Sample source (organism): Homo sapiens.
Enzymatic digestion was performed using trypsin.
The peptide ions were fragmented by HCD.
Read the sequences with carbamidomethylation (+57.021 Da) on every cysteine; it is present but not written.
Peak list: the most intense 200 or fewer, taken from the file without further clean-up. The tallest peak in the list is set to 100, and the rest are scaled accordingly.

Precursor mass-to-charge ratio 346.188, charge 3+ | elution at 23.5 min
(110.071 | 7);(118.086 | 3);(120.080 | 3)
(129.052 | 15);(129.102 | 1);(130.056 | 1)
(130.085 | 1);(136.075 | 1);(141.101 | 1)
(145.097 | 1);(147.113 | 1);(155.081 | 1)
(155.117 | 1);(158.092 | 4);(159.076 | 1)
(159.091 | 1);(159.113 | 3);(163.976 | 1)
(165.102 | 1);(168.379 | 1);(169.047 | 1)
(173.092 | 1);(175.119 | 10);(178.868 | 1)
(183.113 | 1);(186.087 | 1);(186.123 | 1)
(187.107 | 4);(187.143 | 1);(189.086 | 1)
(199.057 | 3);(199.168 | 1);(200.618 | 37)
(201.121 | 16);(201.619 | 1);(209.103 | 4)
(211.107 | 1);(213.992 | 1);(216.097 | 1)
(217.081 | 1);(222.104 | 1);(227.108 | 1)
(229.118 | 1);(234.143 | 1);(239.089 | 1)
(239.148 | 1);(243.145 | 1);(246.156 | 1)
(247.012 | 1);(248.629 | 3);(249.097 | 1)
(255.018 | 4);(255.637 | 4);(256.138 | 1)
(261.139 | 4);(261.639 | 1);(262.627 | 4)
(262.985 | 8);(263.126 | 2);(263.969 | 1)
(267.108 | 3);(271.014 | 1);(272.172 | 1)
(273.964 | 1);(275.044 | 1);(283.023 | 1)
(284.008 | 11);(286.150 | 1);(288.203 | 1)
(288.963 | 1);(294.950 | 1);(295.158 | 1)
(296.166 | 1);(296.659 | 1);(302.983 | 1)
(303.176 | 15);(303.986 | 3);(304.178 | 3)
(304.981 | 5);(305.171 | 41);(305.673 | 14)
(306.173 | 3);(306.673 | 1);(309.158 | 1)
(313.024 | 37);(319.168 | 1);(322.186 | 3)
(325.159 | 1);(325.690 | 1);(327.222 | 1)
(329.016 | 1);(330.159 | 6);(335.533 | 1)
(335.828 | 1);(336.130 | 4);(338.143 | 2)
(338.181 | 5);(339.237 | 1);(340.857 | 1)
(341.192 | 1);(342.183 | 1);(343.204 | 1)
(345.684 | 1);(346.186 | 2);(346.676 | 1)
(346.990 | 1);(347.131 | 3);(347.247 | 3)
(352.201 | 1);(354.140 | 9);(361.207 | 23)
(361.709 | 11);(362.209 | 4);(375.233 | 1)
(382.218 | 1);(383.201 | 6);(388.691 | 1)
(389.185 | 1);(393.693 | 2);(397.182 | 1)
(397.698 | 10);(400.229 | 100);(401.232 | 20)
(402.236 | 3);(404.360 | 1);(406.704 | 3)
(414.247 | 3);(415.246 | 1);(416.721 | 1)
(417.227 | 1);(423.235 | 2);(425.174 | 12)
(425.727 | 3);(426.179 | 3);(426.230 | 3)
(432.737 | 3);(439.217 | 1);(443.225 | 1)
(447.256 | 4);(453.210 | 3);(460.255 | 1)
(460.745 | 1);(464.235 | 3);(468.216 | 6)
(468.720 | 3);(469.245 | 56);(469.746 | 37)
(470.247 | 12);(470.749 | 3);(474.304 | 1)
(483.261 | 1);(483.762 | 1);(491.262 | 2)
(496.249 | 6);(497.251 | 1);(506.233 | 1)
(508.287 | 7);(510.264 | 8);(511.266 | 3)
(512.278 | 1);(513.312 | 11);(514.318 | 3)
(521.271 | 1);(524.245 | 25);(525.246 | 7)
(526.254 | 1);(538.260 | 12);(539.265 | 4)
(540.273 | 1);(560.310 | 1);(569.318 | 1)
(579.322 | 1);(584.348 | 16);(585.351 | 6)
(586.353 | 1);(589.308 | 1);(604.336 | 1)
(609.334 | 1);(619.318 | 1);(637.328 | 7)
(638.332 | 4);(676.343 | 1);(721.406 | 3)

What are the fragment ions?
y(1) +R = 175.119 | y(2) +A = 246.156 | y(3) +G = 303.176 | y(4) +P = 400.229 | y(4)++ = 200.618 | y(5) +I = 513.312 | y(6) +A = 584.348 | y(7) +H = 721.406 | y(7)++ = 361.207 | y(8)++ +E = 425.727 | y(9)++ +S = 469.245 | b(2) +VS = 187.107 | b(4) +EH = 453.210 | b(4)++ = 227.108 | b(5) +A = 524.245 | b(5)++ = 262.627 | b(6) +I = 637.328 | b(6)++ = 319.168 | y(1)-NH3 = 158.092 | y(3)-NH3 = 286.150 | y(4)-H2O = 382.218 | y(4)-NH3 = 383.201 | y(8)-H2O++ = 416.721 | b(5)-H2O = 506.233 | b(6)-H2O = 619.318 | a(2) = 159.113 | a(5) = 496.249 | a(6) = 609.334 | precursor+++ = 346.186 | internal PG = 155.081 | internal SE-CO = 189.086 | internal HA = 209.103 | internal SE = 217.081 | internal EH-H2O = 249.097 | internal EH = 267.108 | internal HAI = 322.186 | internal SEH-H2O = 336.130 | internal EHA = 338.143 | internal SEH = 354.140 | internal SEHA = 425.174 | immonium H = 110.071 | y(4)++ iso1 = 201.121 | b(5)++ iso1 = 263.126 | y(3) iso1 = 304.178 | y(7)++ iso1 = 361.709 | y(7)++ iso2 = 362.209 | y(4) iso1 = 401.232 | y(4) iso2 = 402.236 | internal SEHA iso1 = 426.179 | y(9)++ iso1 = 469.746 | y(9)++ iso2 = 470.247 | y(9)++ iso3 = 470.749 | a(5) iso1 = 497.251 | y(5) iso1 = 514.318 | b(5) iso1 = 525.246 | y(6) iso1 = 585.351 | y(6) iso2 = 586.353 | b(6) iso1 = 638.332

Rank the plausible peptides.
VSEHAIPGAR, near certain

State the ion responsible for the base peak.
It is y(4) at m/z 400.229: the last 4 residues (PGAR), charge 1+.

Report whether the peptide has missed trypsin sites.
Zero.